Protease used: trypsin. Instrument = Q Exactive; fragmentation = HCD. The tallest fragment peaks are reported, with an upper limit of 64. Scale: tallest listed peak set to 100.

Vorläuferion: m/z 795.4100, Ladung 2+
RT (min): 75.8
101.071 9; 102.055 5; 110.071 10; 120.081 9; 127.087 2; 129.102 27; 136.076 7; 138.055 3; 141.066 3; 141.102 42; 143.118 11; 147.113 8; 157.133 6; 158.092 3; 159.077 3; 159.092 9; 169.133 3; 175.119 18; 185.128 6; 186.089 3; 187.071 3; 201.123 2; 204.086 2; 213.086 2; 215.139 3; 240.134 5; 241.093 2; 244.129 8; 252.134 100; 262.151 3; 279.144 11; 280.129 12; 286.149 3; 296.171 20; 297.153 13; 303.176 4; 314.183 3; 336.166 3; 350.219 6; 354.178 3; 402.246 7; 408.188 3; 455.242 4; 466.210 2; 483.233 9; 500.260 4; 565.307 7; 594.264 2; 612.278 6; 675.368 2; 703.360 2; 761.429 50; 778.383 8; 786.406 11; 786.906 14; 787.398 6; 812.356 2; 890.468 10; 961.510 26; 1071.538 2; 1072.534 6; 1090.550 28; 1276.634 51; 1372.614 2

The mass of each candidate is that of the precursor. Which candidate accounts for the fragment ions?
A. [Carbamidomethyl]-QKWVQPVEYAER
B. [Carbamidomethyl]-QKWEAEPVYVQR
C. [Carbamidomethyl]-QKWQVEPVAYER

Answer: B

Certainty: fairly high
Matched peaks:
101.071	immonium Q
102.055	immonium E
136.076	immonium Y
158.092	a1
159.092	immonium W
175.119	y1
186.089	b1
286.149	y2-17
296.171	b2-18
297.153	b2-17
303.176	y2
314.183	b2
402.246	y3
483.233	b3-17
500.260	b3
565.307	y4
612.278	b4-17
761.429	y6
786.406	precursor-18^2+
786.906	precursor-18^2+ isotope
812.356	b6-17
890.468	y7
961.510	y8
1072.534	y9-18
1090.550	y9
1276.634	y10